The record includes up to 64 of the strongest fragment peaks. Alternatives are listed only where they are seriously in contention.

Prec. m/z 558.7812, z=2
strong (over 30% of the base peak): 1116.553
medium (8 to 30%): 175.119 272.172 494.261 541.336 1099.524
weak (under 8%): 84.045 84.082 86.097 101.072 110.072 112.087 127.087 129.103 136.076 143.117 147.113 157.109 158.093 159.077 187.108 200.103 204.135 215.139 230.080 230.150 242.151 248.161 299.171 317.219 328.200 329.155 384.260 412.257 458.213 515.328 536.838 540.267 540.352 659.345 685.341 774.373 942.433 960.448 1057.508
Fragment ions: imm E-H2O = 84.045 | imm Q = 101.072 | imm R-NH3 = 112.087 | y1-H2O = 157.109 | y1-NH3 = 158.093 | y1 = 175.119 | b3 = 458.213 | y6 = 659.345 | b6 = 685.341 | y7 = 774.373 | b8 = 942.433 | y8 = 960.448 | precursor = 1116.553
Ranked matches: {"RWDGVAQER": "probable, 90%"}
Formula: C47H73N17O15
Monoisotopic mass: 1115.5472 Da
Mass error: +0.6 ppm
Matched intensity: 54%
Bonds covered: 5 of 8

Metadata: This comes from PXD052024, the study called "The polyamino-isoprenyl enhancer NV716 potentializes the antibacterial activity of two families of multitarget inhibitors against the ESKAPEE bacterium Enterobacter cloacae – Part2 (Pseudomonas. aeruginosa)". Sample source (organism): Pseudomonas aeruginosa BWHPSA046. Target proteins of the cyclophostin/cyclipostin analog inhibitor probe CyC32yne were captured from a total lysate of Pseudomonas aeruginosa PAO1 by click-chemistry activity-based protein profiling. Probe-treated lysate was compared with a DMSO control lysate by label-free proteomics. Sample details: strain: PAO1; material: total cell lysate; extract: streptavidin enrichment of desthiobiotin-clicked proteins. The digest was prepared with trypsin. Acquisition was done on Q Exactive Plus. Peaks come from MaxQuant's processed lists, in which most multiply charged fragments are given as 1+.